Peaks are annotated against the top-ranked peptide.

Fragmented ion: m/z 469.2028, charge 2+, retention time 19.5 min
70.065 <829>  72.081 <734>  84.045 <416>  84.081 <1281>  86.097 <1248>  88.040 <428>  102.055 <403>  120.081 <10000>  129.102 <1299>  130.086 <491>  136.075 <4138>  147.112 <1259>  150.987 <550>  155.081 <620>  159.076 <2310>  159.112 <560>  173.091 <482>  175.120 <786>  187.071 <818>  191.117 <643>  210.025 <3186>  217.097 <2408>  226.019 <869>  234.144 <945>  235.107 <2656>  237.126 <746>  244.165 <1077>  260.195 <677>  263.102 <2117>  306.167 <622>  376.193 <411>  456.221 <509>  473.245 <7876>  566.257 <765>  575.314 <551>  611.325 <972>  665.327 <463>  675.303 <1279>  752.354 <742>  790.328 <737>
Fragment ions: 175.12 y1 +R, 376.19 y3 +SN, 473.25 y4 +P, 237.13 y4(2+), 675.30 y6 +SD, 790.33 y7 +D, 263.10 b2 +FD, 456.22 y4-NH3, 235.11 a2, 70.07 imm P, 88.04 imm D, 120.08 imm F
Peptide call: FDSDPSNR
Confidence in the match: confident
Molecular formula: C38H56N12O16; Calculated mass: 936.3937 Da; Matched intensity: 48%; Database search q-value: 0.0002; Residues the ladder does not order: S3-D4, S6-N7

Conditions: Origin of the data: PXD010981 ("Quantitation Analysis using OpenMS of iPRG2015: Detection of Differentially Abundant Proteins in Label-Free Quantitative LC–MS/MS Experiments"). Source organism: Saccharomyces cerevisiae. Sample conditions: strain: S288c (ATCC 204508); material: tryptic digest of whole cells with spiked-in protein digests; spike-in mixture: sample 1. Proteolysis was carried out with trypsin. Recorded with HCD fragmentation (instrument: Q Exactive).